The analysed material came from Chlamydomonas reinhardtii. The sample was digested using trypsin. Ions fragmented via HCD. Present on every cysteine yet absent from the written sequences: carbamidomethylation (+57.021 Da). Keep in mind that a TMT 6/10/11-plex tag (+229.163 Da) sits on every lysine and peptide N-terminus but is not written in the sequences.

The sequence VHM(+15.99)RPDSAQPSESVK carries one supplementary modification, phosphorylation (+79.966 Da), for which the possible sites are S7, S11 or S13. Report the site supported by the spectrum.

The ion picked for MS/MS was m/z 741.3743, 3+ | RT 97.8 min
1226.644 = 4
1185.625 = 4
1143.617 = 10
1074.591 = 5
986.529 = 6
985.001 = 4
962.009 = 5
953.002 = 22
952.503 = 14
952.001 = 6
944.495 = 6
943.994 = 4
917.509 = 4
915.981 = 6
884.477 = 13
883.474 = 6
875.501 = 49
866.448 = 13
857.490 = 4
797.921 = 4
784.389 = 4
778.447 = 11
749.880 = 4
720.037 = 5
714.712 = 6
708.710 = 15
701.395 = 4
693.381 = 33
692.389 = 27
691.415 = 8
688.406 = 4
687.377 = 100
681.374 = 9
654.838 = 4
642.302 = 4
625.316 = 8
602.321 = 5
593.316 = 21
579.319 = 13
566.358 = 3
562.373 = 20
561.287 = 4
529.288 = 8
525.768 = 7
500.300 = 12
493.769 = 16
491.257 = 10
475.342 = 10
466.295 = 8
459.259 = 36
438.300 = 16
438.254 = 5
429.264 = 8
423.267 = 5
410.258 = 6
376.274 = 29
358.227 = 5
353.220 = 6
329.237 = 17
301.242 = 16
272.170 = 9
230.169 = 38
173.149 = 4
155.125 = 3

The site is S7, and the peptide is written VHM(+15.99)RPDS(+79.97)AQPSESVK. When tested against y5 at 778.447, y6 at 875.501 and y8 at 1074.591, the placement at S7 holds and the placement at S11 does not. A fit to y3 at 562.373, y5 at 778.447 and y6 at 875.501 is obtained with S7 and not with S13.

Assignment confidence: 99%
Assigned peaks: whole tag (230.17); a1 (301.24); b1 (329.24); y1 (376.27); y6++ (438.25); a2 (438.30); b2 (466.30); y2 (475.34); b6++ (491.26); y7-NH3++ (493.77); b7-H3PO4++ (525.77); y8-NH3++ (529.29); b8-H3PO4++ (561.29); y3 (562.37); b9-H3PO4++ (625.32); y4 (691.42); parent-H3PO4+++ (708.71); parent-CH4SO+++ (720.04); y5 (778.45); y6-H2O (857.49); y6 (875.50); b6-CH4SO (917.51); y7-NH3 (986.53); y8 (1074.59); y9-H3PO4 (1143.62)